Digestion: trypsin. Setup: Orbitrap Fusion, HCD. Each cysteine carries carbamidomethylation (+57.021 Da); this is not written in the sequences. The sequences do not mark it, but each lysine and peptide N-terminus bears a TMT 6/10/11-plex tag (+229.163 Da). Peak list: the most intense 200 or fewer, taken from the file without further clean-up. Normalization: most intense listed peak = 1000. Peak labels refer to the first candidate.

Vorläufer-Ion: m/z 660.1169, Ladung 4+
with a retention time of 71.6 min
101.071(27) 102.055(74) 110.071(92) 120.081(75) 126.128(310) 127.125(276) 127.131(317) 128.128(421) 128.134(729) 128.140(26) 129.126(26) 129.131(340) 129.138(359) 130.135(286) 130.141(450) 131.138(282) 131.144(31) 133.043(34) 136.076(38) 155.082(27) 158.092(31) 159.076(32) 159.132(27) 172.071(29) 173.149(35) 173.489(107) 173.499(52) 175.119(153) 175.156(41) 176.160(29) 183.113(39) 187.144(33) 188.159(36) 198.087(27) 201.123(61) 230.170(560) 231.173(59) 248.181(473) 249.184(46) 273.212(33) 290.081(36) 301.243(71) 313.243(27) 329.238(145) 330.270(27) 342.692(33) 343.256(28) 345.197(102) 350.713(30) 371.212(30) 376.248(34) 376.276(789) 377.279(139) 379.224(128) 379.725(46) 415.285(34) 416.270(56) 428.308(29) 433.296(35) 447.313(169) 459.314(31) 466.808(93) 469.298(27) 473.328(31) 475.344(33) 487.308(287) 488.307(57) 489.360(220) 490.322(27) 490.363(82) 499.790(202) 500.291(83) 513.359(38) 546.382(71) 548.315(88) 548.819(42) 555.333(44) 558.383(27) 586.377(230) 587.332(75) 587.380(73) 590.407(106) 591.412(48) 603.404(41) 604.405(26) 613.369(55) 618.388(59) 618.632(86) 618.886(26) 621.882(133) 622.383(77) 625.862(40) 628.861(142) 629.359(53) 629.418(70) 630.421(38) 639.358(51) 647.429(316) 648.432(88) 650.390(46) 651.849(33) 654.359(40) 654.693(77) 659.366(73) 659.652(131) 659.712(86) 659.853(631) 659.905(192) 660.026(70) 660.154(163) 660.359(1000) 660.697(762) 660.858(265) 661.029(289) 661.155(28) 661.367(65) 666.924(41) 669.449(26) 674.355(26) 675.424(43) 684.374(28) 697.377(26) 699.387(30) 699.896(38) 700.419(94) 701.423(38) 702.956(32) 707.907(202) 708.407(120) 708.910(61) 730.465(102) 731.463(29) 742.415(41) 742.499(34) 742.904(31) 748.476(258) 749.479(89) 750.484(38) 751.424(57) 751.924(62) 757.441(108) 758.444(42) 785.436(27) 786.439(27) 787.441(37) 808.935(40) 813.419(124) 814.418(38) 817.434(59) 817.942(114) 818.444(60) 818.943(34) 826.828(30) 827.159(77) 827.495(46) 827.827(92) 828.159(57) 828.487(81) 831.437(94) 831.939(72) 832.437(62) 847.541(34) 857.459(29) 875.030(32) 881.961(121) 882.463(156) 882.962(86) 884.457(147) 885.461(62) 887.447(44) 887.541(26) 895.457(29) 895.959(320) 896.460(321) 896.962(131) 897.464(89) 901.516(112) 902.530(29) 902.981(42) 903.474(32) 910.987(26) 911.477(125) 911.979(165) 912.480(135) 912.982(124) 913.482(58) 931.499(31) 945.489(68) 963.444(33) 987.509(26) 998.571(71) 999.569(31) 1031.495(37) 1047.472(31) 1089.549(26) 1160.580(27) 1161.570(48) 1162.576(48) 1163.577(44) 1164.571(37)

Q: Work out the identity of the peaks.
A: 102.055 (E immonium) | 126.128 (reporter ion) | 127.125 (reporter ion) | 127.131 (reporter ion) | 128.128 (reporter ion) | 128.134 (reporter ion) | 128.140 (reporter ion) | 129.126 (reporter ion) | 129.131 (reporter ion) | 129.138 (reporter ion) | 130.135 (reporter ion) | 130.141 (reporter ion) | 131.138 (reporter ion) | 131.144 (reporter ion) | 133.043 (C(cam) immonium) | 159.076 (SA internal) | 172.071 (NG internal) | 183.113 (VT-H2O internal) | 201.123 (VT internal) | 230.170 (intact tag) | 231.173 (intact tag isotope) | 290.081 (CE internal) | 301.243 (a1) | 329.238 (b1) | 376.276 (y1) | 377.279 (y1 isotope) | 415.285 (GK internal) | 416.270 (b2) | 459.314 (a3) | 469.298 (b3-H2O) | 487.308 (b3) | 488.307 (b3 isotope) | 489.360 (y2) | 490.363 (y2 isotope) | 558.383 (a4) | 586.377 (b4) | 587.332 (GKGD internal) | 587.380 (b4 isotope) | 590.407 (y3) | 591.412 (y3 isotope) | 613.369 (b9-NH3 2+) | 621.882 (b9 2+) | 622.383 (b9 2+ isotope) | 629.418 (y4-H2O) | 630.421 (y4-H2O isotope) | 647.429 (y4) | 648.432 (y4 isotope) | 650.390 (b10 2+) | 699.387 (b11-NH3 2+) | 700.419 (b5) | 701.423 (b5 isotope) | 707.907 (b11 2+) | 708.407 (b11 2+ isotope) | 708.910 (b11 2+ 2nd isotope) | 730.465 (y5-H2O) | 731.463 (y5-H2O isotope) | 742.415 (b12-H2O 2+) | 742.904 (b12-NH3 2+) | 748.476 (y5) | 749.479 (y5 isotope) | 750.484 (y5 2nd isotope) | 751.424 (b12 2+) | 751.924 (b12 2+ isotope) | 757.441 (b6) | 758.444 (b6 isotope) | 831.437 (b13 2+) | 831.939 (b13 2+ isotope) | 832.437 (b13 2+ 2nd isotope) | 847.541 (y6) | 887.447 (b14-NH3 2+) | 895.959 (b14 2+) | 896.460 (b14 2+ isotope) | 896.962 (b14 2+ 2nd isotope) | 897.464 (b14 2+ 3rd isotope) | 945.489 (b15 2+) | 987.509 (b16-NH3 2+)

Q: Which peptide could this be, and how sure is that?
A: {"VSAVNGAGKGDSCEVTGTIK": "high, 99%"}

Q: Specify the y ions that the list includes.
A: y1, y2, y3, y4, y5 and y6.